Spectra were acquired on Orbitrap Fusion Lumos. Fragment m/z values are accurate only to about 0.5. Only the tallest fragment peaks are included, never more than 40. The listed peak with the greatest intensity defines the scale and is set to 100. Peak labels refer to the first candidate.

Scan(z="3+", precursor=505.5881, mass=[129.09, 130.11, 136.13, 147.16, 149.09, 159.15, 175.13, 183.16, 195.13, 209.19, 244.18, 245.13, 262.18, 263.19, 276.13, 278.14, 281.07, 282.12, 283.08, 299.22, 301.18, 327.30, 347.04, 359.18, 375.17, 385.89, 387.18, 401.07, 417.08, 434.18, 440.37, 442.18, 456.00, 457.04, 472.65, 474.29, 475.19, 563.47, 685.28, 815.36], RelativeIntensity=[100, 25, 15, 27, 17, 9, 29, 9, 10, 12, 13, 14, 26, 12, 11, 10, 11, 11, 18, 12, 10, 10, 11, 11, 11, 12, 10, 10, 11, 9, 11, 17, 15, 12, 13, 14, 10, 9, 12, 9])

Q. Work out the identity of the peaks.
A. y1-H2O 129.09 | y1 147.16 | b3-H3PO4^2 149.09 | y2 276.13 | b5-H3PO4^2 278.14 | b5^2 327.30 | y3 375.17 | y4 474.29 | b11^2 685.28 | b7-H3PO4 815.36

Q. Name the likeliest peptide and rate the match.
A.
#1 VKS(+79.97)EEM(+15.99)IKVVEK (0.99)